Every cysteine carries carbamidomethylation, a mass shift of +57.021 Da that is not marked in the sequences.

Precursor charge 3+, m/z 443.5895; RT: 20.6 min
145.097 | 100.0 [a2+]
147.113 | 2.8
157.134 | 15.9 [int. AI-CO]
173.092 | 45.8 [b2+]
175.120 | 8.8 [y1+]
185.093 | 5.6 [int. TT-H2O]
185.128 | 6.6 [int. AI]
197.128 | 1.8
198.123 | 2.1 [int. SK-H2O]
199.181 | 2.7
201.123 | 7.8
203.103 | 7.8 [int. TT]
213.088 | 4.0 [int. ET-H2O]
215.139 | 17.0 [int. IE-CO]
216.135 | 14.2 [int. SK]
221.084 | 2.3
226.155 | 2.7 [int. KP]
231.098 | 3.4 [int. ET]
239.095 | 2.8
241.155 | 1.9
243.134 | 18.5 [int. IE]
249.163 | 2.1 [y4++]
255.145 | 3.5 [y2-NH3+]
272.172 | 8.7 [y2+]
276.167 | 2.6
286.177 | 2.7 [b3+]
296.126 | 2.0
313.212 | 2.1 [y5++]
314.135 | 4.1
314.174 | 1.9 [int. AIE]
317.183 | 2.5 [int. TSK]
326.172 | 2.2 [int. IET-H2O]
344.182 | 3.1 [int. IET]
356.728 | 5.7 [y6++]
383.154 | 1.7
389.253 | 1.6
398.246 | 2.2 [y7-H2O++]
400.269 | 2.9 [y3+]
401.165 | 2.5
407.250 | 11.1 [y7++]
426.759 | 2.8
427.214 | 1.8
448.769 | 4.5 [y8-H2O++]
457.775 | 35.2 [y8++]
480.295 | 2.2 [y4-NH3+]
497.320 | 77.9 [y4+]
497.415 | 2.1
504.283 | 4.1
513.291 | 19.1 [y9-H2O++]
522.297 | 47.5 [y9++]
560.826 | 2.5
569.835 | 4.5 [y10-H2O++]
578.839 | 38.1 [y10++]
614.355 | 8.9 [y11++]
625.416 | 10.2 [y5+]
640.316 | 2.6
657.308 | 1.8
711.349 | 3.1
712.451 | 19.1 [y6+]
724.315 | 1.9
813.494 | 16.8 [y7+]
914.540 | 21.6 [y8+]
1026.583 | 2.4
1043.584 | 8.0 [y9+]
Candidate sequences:
1. TAIETTSKPKPR, near certain
Mods: none; Molecular formula: C57H101N17O19; Mass error: +0.5 ppm; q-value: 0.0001; Species: Bombyx mori; Measured neutral mass: 1327.747 Da; Stretches of unproven order: none

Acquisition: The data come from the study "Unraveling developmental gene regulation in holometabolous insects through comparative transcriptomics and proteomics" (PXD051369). Source species: Bombyx mori. The sample: material: whole animal; time: egg, freshly laid (white); stage: egg. Proteolysis: trypsin. Setup: Orbitrap Exploris 480, HCD.